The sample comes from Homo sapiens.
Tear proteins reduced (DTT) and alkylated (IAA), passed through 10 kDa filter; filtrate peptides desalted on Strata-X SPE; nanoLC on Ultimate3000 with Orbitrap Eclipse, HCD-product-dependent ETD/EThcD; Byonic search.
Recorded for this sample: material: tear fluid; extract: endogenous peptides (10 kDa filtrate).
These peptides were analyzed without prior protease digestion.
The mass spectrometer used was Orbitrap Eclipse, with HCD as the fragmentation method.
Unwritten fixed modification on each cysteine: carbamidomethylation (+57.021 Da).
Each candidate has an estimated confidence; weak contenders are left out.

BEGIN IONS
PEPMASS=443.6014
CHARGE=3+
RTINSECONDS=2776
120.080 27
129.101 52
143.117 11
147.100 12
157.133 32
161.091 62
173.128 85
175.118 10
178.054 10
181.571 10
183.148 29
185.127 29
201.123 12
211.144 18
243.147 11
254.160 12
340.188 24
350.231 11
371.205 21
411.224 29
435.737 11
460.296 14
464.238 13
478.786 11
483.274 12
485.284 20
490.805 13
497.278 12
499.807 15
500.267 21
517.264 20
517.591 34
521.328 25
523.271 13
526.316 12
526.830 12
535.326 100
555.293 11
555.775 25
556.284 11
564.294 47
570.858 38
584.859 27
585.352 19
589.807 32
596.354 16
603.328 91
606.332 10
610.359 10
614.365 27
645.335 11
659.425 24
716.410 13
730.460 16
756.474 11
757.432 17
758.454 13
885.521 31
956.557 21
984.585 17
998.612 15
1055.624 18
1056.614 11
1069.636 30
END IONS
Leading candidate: LAKFKAPLEAVAA
Est. probability: 99%
Monoisotopic mass: 1327.7864 Da; Precursor error: -3.0 ppm; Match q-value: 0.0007; Protein match: Secretoglobin family 1D member 1 (SCGB1D1, O95968); Residues: 46-58
Matched peaks: 161.09 = y2, 185.13 = b2, 460.30 = b4, 659.43 = b6, 756.47 = b7, 998.61 = b9, 499.81 = b9++, 1069.64 = b10, 535.33 = b10++, 584.86 = b11++, 490.81 = b9-H2O++, 526.32 = b10-H2O++, 157.13 = a2, 340.19 = int(PLE), 411.22 = int(APLE), 120.08 = immonium F